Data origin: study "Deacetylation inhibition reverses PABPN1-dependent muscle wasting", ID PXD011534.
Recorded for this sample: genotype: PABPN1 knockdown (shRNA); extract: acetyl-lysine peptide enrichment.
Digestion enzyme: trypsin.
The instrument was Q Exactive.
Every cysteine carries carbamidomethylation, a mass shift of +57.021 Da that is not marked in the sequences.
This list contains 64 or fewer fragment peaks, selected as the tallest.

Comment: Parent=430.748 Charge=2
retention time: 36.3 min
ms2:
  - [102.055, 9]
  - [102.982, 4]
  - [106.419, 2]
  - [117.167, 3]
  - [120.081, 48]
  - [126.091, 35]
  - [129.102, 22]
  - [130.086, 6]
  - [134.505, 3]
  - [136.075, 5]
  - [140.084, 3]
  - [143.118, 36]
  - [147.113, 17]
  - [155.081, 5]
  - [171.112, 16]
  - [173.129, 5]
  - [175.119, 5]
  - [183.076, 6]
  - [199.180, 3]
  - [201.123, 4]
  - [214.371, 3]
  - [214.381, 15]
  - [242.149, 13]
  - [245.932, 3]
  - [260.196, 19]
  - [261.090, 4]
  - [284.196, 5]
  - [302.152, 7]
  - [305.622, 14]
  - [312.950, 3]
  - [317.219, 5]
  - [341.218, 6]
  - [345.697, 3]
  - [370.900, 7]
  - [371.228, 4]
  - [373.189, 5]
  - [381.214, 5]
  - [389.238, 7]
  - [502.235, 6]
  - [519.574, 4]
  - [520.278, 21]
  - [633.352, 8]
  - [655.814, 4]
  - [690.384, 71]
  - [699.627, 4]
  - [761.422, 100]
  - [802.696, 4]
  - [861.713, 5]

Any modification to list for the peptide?
Yes: acetylation on K3.

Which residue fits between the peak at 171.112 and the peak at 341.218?
The spacing of 170.106 matches lysine (K) with acetylation, whose residue mass is 170.106.

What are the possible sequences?
VAK(+42.01)MELK (confidence 99%)

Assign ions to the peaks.
imm(E) 102.055, imm(K(ac)-NH3) 126.091, y1-H2O 129.102, y1-NH3 130.086, a2 143.118, y1 147.113, b2 171.112, int. AK(+42.01) 242.149, y2 260.196, int. ME 261.090, int. K(+42.01)M 302.152, b3 341.218, y5++ 345.697, y3-H2O 371.228, int. AK(+42.01)M 373.189, y6++ 381.214, y3 389.238, int. AK(+42.01)ME 502.235, y4 520.278, y5 690.384, y6 761.422